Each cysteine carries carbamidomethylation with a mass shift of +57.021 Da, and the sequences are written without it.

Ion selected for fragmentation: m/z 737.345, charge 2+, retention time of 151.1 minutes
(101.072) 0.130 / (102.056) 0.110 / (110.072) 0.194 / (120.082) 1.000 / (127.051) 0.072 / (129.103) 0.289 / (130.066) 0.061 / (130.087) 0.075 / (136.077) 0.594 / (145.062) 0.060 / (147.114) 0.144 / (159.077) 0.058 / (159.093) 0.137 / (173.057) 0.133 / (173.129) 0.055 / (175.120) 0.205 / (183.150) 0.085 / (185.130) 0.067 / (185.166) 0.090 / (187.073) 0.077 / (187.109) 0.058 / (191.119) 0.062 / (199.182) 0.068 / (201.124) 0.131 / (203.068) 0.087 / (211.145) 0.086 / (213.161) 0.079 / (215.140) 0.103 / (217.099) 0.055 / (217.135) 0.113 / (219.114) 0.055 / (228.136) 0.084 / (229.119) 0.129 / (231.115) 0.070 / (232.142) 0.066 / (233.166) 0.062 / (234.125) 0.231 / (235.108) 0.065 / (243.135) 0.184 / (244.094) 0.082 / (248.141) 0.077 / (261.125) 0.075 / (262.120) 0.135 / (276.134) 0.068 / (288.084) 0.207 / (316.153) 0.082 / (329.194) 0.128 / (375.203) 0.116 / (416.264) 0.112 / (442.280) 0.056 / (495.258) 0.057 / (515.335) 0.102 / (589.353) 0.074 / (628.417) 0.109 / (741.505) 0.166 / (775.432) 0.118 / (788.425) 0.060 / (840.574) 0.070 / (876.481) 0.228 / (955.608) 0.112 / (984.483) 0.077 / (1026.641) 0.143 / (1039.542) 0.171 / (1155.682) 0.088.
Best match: GDDFYTWFLGPR [almost certain, 99%]
Calculated monoisotopic mass: 1472.6725 Da
Backbone bonds with an ion: 9 of 11
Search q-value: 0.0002
Protein match: Sphingolipid C9-methyltransferase (MTS1, Q5APD4)
Residues: 208-219
Taxon: Candida albicans
Observed mass: 1472.675 Da
Assignments:
(101.072) 0.130 [?] / (102.056) 0.110 [?] / (110.072) 0.194 [?] / (120.082) 1.000 [Imm-F] / (127.051) 0.072 [?] / (129.103) 0.289 [?] / (130.066) 0.061 [?] / (130.087) 0.075 [?] / (136.077) 0.594 [Imm-Y] / (145.062) 0.060 [a2+] / (147.114) 0.144 [?] / (159.077) 0.058 [?] / (159.093) 0.137 [Imm-W] / (173.057) 0.133 [b2+] / (173.129) 0.055 [?] / (175.120) 0.205 [y1+] / (183.150) 0.085 [?] / (185.130) 0.067 [?] / (185.166) 0.090 [?] / (187.073) 0.077 [?] / (187.109) 0.058 [?] / (191.119) 0.062 [?] / (199.182) 0.068 [?] / (201.124) 0.131 [?] / (203.068) 0.087 [?] / (211.145) 0.086 [?] / (213.161) 0.079 [?] / (215.140) 0.103 [?] / (217.099) 0.055 [?] / (217.135) 0.113 [?] / (219.114) 0.055 [?] / (228.136) 0.084 [?] / (229.119) 0.129 [?] / (231.115) 0.070 [?] / (232.142) 0.066 [?] / (233.166) 0.062 [?] / (234.125) 0.231 [?] / (235.108) 0.065 [?] / (243.135) 0.184 [?] / (244.094) 0.082 [?] / (248.141) 0.077 [?] / (261.125) 0.075 [?] / (262.120) 0.135 [?] / (276.134) 0.068 [?] / (288.084) 0.207 [b3+] / (316.153) 0.082 [?] / (329.194) 0.128 [y3+] / (375.203) 0.116 [?] / (416.264) 0.112 [?] / (442.280) 0.056 [y4+] / (495.258) 0.057 [?] / (515.335) 0.102 [?] / (589.353) 0.074 [y5+] / (628.417) 0.109 [?] / (741.505) 0.166 [?] / (775.432) 0.118 [y6+] / (788.425) 0.060 [?] / (840.574) 0.070 [?] / (876.481) 0.228 [y7+] / (955.608) 0.112 [?] / (984.483) 0.077 [?] / (1026.641) 0.143 [?] / (1039.542) 0.171 [y8+] / (1155.682) 0.088 [?].
Likely also present: SDLEADVLLVAIGR/2 at m/z 735.92, with 203.068: b2+ | 232.142: y2+ | 316.153: b3+ | 416.264: y4+ | 515.335: y5+ | 628.417: y6+ | 741.505: y7+ | 840.574: y8+ | 1026.641: y10+ | 1155.682: y11+

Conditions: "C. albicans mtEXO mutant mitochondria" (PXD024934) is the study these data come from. Organism(s): Candida albicans. Conditions of this sample: material: isolated mitochondria; extract: FASP trypsin digest. Digestion protease: trypsin. Note that the data were acquired on LTQ Orbitrap Elite with HCD fragmentation.